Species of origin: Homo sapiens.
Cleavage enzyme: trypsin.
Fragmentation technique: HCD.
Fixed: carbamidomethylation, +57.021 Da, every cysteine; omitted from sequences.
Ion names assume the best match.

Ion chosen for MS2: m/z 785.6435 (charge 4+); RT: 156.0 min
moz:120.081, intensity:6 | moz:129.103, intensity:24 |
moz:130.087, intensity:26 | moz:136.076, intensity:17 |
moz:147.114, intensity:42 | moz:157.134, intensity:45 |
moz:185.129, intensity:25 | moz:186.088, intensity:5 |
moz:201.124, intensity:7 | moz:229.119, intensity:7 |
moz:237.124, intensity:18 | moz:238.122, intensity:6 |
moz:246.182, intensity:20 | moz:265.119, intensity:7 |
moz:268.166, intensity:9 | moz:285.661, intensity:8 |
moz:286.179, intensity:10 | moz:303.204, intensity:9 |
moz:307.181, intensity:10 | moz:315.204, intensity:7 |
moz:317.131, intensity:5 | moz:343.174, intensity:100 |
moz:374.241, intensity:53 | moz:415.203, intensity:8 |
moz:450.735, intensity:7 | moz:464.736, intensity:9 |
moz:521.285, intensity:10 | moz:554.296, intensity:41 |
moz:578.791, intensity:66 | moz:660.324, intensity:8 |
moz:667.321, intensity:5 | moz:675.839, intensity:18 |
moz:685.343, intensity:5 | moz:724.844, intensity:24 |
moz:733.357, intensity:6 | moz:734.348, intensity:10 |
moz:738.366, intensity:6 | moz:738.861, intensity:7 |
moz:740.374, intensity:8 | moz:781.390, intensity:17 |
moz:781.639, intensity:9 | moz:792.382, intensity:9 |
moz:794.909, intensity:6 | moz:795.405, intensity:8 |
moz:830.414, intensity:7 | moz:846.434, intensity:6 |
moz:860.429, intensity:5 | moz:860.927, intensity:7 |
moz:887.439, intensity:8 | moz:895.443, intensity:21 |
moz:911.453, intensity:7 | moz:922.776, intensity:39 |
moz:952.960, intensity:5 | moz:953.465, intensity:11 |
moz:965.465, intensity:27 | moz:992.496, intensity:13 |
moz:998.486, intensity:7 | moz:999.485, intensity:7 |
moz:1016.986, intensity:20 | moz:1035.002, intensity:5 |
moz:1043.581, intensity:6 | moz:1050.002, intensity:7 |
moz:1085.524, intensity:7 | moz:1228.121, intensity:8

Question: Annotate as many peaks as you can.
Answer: y1 +K 147.114; y2 +V 246.182; y3 +G 303.204; y4 +A 374.241; y10^2 554.296; y12^2 +QD 675.839; y13^2 +D 733.357; y15^2 +LI 846.434; y17^2 +YE 992.496; y18^2 +D 1050.002; b5^2 285.661; b6 +D 685.343; b6^2 343.174; b6^3 229.119; b8^2 +GS 415.203; b9^2 +V 464.736; b11^2 +ID 578.791; b12^2 +Y 660.324; b13^2 +E 724.844; b14^2 +L 781.390; b16^2 +ID 895.443; b18^2 +QD 1016.986; b21^3 +ARD 792.382; b24^3 +LYD 922.776; b26^3 +AG 965.465; b27^3 +V 998.486; y1-18 129.103; y1-17 130.087; y3-17 286.179; Y immonium 136.076

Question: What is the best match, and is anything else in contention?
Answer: GRRAEDGSVIDYELIDQDARDLYDAGVK
Posterior probability: 99%

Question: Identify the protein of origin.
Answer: Annexin A2 (ANXA2, P07355), residues 177 to 204.

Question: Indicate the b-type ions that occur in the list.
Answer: b5, b6, b8, b9, b11, b12, b13, b14, b16, b18, b21, b24, b26 and b27.